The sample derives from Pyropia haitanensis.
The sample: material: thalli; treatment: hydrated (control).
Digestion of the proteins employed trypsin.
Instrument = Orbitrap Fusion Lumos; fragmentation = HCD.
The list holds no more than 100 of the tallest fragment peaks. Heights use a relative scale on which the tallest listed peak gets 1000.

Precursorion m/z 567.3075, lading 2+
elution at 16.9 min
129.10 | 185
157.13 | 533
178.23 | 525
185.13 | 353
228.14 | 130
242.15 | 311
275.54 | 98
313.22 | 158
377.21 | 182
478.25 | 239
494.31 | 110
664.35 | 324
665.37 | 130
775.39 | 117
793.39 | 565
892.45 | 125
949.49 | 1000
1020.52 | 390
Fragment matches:
129.10 → y1-H2O
157.13 → a2
185.13 → b2
228.14 → internal AGV
242.15 → b3
377.21 → y3
478.25 → y4
664.35 → y6
775.39 → y7-H2O
793.39 → y7
892.45 → y8
949.49 → y9
1020.52 → y10
Ranked matches:
  LAGVESVTSE(me)K - probable
PTMs: methylation on E10
Chemical formula: C48H84N12O19
Monoisotopic mass: 1132.5976 Da
Precursor mass error: +2.5 ppm
Protein match: Uncharacterized protein (I4F81_004624, A0ACC3BWQ5)
Order not fixed by the main ion series: S6-V7, S9-K11